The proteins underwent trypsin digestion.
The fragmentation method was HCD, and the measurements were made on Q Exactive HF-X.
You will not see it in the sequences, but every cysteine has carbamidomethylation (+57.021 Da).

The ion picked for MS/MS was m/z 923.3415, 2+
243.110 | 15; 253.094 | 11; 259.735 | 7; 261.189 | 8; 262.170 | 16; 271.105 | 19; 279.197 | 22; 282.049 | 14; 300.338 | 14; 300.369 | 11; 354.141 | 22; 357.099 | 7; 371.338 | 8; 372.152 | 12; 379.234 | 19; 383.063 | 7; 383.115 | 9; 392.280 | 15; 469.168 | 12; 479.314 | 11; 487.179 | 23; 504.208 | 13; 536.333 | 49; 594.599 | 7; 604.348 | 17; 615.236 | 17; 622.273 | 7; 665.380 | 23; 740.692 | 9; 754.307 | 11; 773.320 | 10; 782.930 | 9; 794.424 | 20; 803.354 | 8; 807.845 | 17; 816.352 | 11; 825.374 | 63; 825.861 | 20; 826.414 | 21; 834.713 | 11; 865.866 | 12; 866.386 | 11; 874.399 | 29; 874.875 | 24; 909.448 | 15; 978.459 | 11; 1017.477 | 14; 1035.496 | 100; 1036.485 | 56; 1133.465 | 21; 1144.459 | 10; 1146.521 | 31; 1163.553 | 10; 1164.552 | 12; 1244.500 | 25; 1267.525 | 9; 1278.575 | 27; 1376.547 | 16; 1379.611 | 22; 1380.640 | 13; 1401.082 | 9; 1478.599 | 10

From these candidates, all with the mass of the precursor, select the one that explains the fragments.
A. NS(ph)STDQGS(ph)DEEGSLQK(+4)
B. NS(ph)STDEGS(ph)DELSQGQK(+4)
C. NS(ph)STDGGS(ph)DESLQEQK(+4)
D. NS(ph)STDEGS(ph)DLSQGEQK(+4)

A, peptide NS(ph)STDQGS(ph)DEEGSLQK(+4).

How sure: 95%
Annotation: y2-H2O 261.19 | y2-NH3 262.17 | b3-H3PO4 271.11 | y2 279.20 | b2 282.05 | b4-H3PO4 372.15 | y3 392.28 | y4 479.31 | b5-H3PO4 487.18 | y5 536.33 | b6-H3PO4 615.24 | y6 665.38 | y7 794.42 | y8 909.45 | y9-H3PO4 978.46 | y10-H3PO4 1035.50 | y10 1133.47 | y11-H3PO4 1163.55 | y11-H3PO4 iso1 1164.55 | y11-NH3 1244.50 | y12-H3PO4 1278.58 | y12 1376.55 | y13-H3PO4 1379.61